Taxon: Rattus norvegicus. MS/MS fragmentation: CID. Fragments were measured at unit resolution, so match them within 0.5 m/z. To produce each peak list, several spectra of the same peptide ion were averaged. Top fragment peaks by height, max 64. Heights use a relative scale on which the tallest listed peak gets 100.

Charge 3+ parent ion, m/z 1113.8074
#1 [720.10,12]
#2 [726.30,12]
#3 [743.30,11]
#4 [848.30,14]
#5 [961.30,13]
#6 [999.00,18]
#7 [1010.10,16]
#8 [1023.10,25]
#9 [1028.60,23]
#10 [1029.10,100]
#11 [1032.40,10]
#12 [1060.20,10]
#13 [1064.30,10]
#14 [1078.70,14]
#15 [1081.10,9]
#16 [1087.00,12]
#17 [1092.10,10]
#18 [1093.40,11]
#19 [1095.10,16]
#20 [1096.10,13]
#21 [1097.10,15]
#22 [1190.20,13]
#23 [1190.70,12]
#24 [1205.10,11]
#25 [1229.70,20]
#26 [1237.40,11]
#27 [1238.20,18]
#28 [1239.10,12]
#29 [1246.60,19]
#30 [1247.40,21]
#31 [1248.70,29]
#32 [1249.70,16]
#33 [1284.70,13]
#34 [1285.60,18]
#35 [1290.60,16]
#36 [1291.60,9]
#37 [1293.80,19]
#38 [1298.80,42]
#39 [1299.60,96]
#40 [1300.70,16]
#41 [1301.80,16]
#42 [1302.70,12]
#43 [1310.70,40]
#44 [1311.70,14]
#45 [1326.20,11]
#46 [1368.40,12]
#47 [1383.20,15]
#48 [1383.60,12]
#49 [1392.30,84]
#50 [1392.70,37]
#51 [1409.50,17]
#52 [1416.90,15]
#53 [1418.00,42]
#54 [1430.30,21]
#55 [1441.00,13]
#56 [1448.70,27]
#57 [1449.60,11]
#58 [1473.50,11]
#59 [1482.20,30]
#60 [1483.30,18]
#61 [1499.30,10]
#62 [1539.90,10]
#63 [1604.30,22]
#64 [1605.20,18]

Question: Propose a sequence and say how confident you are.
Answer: DNLTLWTSDM[Oxidation]QGDGEEQNKEALQDVEDEN
Confidence: 0.99
Lower-ranked matches: none

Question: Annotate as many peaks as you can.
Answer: 720.10 (y6) | 848.30 (y7) | 961.30 (y8) | 1032.40 (y9) | 1010.10 (y18²⁺) | 1205.10 (y21²⁺) | 1248.70 (y22²⁺) | 1298.80 (y23²⁺) | 1392.30 (y24²⁺) | 1448.70 (y25²⁺) | 1499.30 (y26²⁺) | 743.30 (b6) | 1190.20 (b21²⁺) | 1246.60 (b22²⁺) | 1310.70 (b23²⁺) | 1368.40 (b24²⁺) | 1418.00 (b25²⁺) | 1482.20 (b26²⁺) | 1539.90 (b27²⁺) | 726.30 (b6-NH3)

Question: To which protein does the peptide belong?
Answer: 14-3-3 protein epsilon (Ywhae, P62260), residues 226 to 254.

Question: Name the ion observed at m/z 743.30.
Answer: What appears at m/z 743.30 is b6, namely the first 6 residues (DNLTLW), charge 1+.